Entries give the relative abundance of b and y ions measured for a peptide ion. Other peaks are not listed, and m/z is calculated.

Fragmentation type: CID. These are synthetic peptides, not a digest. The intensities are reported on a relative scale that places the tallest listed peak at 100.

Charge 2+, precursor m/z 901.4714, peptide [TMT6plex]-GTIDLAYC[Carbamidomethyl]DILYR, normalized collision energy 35
287.192|4 (b1)
338.182|2 (y2)
388.239|9 (b2)
451.266|5 (y3)
501.323|9 (b3)
564.350|64 (y4)
616.350|100 (b4)
679.377|7 (y5)
707.855|2 (y11(2+))
729.434|17 (b5)
758.379|1 (y12(2+))
800.472|33 (b6)
839.408|11 (y6)
963.535|16 (b7)
1002.471|16 (y7)
1073.508|16 (y8)
1123.566|3 (b8)
1186.593|76 (y9)
1238.592|58 (b9)
1301.620|15 (y10)
1351.677|9 (b10)
1414.703|5 (y11)
1464.761|7 (b11)
1515.751|3 (y12)
1627.824|8 (b12)

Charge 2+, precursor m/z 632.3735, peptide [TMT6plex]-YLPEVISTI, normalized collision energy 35
233.150|10 (y2)
320.182|29 (y3)
433.266|14 (y4)
506.318|14 (b2)
532.334|14 (y5)
603.370|10 (b3)
661.377|14 (y6)
732.413|14 (b4)
758.429|10 (y7)
831.481|43 (b5)
944.565|100 (b6)
1031.597|33 (b7)

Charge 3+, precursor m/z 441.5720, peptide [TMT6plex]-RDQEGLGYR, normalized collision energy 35
175.119|24 (y1)
193.639|18 (b1(2+))
251.153|79 (b2(2+))
254.648|3 (y4(2+))
315.182|12 (b3(2+))
338.182|9 (y2)
379.703|35 (b4(2+))
395.204|68 (y3)
408.214|18 (b5(2+))
464.756|18 (b6(2+))
493.267|100 (b7(2+))
501.298|12 (b2)
508.288|21 (y4)
565.309|71 (y5)
574.799|68 (b8(2+))
694.352|9 (y6)
822.410|24 (y7)
985.526|6 (b7)

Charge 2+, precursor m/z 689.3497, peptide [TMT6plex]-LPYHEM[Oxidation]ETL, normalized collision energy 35
233.150|1 (y2)
343.254|15 (b1)
370.718|6 (b4(2+))
388.168|2 (y6(2+))
435.240|24 (b5(2+))
440.307|1 (b2)
509.228|50 (y4)
573.279|100 (b7(2+))
603.370|23 (b3)
623.802|82 (b8(2+))
638.270|4 (y5)
740.429|30 (b4)
775.329|9 (y6)
869.472|26 (b5)
1016.507|3 (b6)
1035.445|15 (y8)

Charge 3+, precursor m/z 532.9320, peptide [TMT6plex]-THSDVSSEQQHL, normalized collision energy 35
234.642|6 (b2(2+))
269.161|7 (y2)
278.158|10 (b3(2+))
327.664|6 (y5(2+))
331.218|3 (b1)
335.672|100 (b4(2+))
371.180|47 (y6(2+))
385.206|55 (b5(2+))
397.219|3 (y3)
414.696|10 (y7(2+))
428.722|41 (b6(2+))
464.230|8 (y8(2+))
468.277|21 (b2)
472.238|9 (b7(2+))
521.744|22 (y9(2+))
555.309|5 (b3)
565.260|3 (y10(2+))
600.788|12 (b9(2+))
633.789|1 (y11(2+))
654.321|14 (y5)
664.818|14 (b10(2+))
670.336|13 (b4)
733.347|6 (b11(2+))
741.353|29 (y6)
769.404|7 (b5)
828.385|50 (y7)
856.436|3 (b6)
927.453|11 (y8)
1042.480|3 (y9)

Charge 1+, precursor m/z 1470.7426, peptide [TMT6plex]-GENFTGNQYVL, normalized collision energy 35
530.277|5 (b3)
677.346|8 (b4)
778.393|11 (b5)
835.415|6 (b6)
949.458|20 (b7)
1077.516|39 (b8)
1240.580|71 (b9)
1339.648|100 (b10)

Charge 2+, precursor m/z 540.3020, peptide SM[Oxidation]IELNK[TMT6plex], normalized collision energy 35
235.075|24 (b2)
348.159|24 (b3)
366.726|2 (y4(2+))
376.276|52 (y1)
423.268|13 (y5(2+))
477.201|46 (b4)
490.319|100 (y2)
496.786|14 (y6(2+))
590.285|41 (b5)
603.403|60 (y3)
704.328|20 (b6)
732.445|57 (y4)
845.529|50 (y5)

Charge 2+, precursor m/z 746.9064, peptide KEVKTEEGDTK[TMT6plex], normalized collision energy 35
358.203|5 (b6(2+))
376.276|74 (y1)
451.235|1 (b8(2+))
485.308|64 (b4)
504.756|1 (y7(2+))
586.356|1 (b5)
618.338|6 (y9(2+))
682.859|2 (y10(2+))
715.398|4 (b6)
844.441|23 (b7)
1008.505|100 (y7)
1117.537|18 (b10)
1136.600|3 (y8)

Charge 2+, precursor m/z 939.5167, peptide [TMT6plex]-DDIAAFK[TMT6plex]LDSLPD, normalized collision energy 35
345.197|5 (b1)
460.224|17 (b2)
573.308|4 (b3)
610.358|8 (b7(2+))
644.345|4 (b4)
653.366|2 (y10(2+))
666.900|9 (b8(2+))
715.382|6 (b5)
724.414|100 (b9(2+))
767.930|46 (b10(2+))
862.451|4 (b6)
872.998|7 (b12(2+))
1016.583|2 (y7)
1163.651|2 (y8)
1219.709|1 (b7)
1234.688|2 (y9)
1305.725|2 (y10)
1418.809|1 (y11)
1534.852|4 (b10)

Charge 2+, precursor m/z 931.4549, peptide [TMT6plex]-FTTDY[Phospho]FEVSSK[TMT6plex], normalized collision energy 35
376.276|19 (y1)
377.239|27 (b1)
463.308|21 (y2)
478.286|14 (b2)
550.340|50 (y3)
579.334|9 (b3)
649.408|38 (y4)
694.361|100 (b4)
778.451|13 (y5)
925.519|3 (y6)
937.391|3 (b5)
1084.459|6 (b6)
1168.549|76 (y7)
1213.502|29 (b7)
1283.576|17 (y8)
1312.570|32 (b8)
1384.624|18 (y9)
1399.602|3 (b9)
1485.671|24 (y10)
1486.634|15 (b10)

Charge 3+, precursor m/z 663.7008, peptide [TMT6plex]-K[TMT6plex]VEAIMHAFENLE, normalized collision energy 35
408.273|14 (b3(2+))
443.792|7 (b4(2+))
495.721|43 (y8(2+))
500.334|14 (b5(2+))
565.854|64 (b6(2+))
634.383|100 (b7(2+))
652.303|21 (y11(2+))
669.902|50 (b8(2+))
743.436|43 (b9(2+))
807.958|71 (b10(2+))
864.979|43 (b11(2+))
921.521|14 (b12(2+))
1130.701|7 (b6)